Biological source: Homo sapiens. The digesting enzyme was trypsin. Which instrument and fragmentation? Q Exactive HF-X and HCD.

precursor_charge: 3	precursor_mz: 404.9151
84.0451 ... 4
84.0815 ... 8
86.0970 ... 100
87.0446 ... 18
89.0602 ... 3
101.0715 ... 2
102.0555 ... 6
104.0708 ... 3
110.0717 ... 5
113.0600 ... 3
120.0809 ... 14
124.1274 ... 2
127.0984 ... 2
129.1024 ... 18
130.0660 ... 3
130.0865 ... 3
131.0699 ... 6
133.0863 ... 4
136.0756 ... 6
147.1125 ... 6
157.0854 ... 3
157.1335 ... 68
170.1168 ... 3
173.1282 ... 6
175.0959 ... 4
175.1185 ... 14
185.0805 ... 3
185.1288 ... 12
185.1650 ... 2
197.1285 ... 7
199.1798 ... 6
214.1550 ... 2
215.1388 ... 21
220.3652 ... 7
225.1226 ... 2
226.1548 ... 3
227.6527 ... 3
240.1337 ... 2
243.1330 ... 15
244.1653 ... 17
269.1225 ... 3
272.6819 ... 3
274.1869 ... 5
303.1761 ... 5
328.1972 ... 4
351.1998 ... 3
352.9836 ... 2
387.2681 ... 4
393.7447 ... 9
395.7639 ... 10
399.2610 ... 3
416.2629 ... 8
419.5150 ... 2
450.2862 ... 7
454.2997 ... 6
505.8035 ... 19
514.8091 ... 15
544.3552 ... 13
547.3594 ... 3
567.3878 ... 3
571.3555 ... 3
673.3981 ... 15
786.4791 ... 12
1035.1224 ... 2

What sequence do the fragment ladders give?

Converting the precursor at m/z 404.9151 (3+) to neutral mass gives 1211.723 Da.

The y ladder begins at 19.018 (water plus a proton) and is read from the C-terminus:
y1 175.1185: +156.1007 = R
y2 303.1761: +128.0576 = Q
y3 416.2629: +113.0868 = L/I
y4 544.3552: +128.0923 = K
y5 673.3981: +129.0429 = E
y6 786.4791: +113.0810 = L/I
Beyond the last y ion, up to the whole peptide (MH+): 426.25 = an unassigned stretch

Reading, N- to C-terminus: [426.25]LEKLQR (unresolved stretches are given as masses). I and L are not distinguished.

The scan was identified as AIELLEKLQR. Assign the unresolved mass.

426.25 Da is AIEL, whose residues add up to 426.248.
Its calculated mass is 1211.724 Da, and the precursor gives 1211.723.

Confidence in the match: 99%
Fragment matches:
84.05 → immonium E-H2O
84.08 → immonium K-NH3
86.10 → immonium L/I
101.07 → immonium Q
102.06 → immonium E
157.13 → a2+
175.12 → y1+
185.13 → b2+
215.14 → internal-IE-CO
225.12 → internal-IE-H2O
243.13 → internal-IE
272.68 → y4++
303.18 → y2+
328.20 → y5-H2O++
393.74 → y6++
416.26 → y3+
450.29 → y7++
505.80 → y8-H2O++
514.81 → y8++
544.36 → y4+
571.36 → y9++
673.40 → y5+
786.48 → y6+